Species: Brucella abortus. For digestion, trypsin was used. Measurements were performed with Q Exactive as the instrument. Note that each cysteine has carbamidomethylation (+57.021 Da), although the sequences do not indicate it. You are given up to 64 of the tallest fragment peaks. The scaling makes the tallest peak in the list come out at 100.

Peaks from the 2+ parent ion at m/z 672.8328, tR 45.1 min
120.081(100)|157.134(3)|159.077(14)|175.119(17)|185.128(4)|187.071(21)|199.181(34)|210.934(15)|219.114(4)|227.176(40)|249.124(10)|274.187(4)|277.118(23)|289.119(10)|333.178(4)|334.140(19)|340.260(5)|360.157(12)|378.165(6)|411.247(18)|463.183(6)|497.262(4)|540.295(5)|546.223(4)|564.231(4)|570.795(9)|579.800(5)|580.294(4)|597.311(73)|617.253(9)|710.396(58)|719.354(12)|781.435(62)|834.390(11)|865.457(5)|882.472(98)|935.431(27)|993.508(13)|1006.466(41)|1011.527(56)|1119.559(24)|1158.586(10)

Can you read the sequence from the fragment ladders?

Precursor m/z = 672.8328, charge = 2+, neutral mass = 1343.651 Da.

y fragments, read from the C-terminus, starting with one water and one proton (19.018):
y1 175.119: +156.101 = R
y2 274.187: +99.068 = V
y3 411.247: +137.060 = H
y4 540.295: +129.048 = E
y5 597.311: +57.016 = G
y6 710.396: +113.085 = L/I
y7 781.435: +71.039 = A
y8 882.472: +101.037 = T
y9 1011.527: +129.055 = E
y10 1158.586: +147.059 = F
MH+ exceeds the last y ion by 186.07, corresponding to a gap (could be W, or A + D, or E + G, in either order)

Here is the b series, read from the N-terminus and starting from a proton (1.007):
b(n) 187.071: +186.064 = a gap (could be W, or A + D, or E + G, in either order)
b(n) 334.140: +147.069 = F
b(n) 463.183: +129.043 = E
b(n) 564.231: +101.048 = T

Combined: [gap 186.064]FETALGEHVR. These steps give only the mass of each gap. L is written for L/I.

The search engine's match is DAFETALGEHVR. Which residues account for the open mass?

186.064: DA, 186.064 by calculation
The whole peptide comes to 1343.647 Da, against 1343.651 measured.

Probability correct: 99%
Identified fragments:
ion	m/z
imm. F	120.081
y8	882.472
y5	597.311
y7	781.435
y6	710.396
y9	1011.527
int(FE)	277.118
b2	187.071
b3	334.140
y3	411.247
y1	175.119
a2	159.077
y9-H2O	993.508
int(FET-H2O)	360.157
int(FE-CO)	249.124
y10	1158.586
y10-H2O++	570.795
b6-H2O	617.253
b4	463.183
int(FET)	378.165
y8-NH3	865.457
y10++	579.800
y4	540.295
int(AF)	219.114
y2	274.187
y9-H2O++	497.262
b5	564.231
b5-H2O	546.223
int(AL)	185.128
int(AL-CO)	157.134
Likely co-fragmented peptide: ILIATDGSELADK/2 at m/z 673.37, with b2 227.176, y3 333.178, b3 340.260, y7 719.354, y8 834.390, y9 935.431, y10 1006.466, y11 1119.559